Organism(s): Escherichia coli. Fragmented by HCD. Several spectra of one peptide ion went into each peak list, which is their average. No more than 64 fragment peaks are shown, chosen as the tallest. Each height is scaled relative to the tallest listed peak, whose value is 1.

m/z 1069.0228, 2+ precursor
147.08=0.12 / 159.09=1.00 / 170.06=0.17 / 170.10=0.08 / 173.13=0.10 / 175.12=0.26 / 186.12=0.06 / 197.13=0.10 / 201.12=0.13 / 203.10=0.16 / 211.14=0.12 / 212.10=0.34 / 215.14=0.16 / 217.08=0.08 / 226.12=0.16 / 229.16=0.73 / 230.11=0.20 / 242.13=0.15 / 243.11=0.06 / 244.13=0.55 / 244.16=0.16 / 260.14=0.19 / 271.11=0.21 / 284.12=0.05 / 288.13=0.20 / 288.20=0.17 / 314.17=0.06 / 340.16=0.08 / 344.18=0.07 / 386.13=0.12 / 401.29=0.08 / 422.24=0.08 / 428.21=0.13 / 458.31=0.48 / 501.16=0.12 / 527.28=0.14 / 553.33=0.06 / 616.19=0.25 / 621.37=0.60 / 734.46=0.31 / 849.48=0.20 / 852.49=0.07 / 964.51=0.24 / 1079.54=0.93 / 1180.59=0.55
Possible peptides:
#1 EPGM[+15.9949]LARWTDDDLYGIIR (0.75)
#2 EPGMLARW[+15.9949]TDDDLYGIIR (0.20)
Marked peaks under the best match: 159.09: imm. W | 175.12: y1 | 217.08: TD internal | 260.14: WT-CO internal | 284.12: b3 | 288.13: WT internal | 288.20: y2 | 401.29: y3 | 458.31: y4 | 621.37: y5 | 734.46: y6 | 849.48: y7 | 964.51: y8 | 1079.54: y9 | 1180.59: y10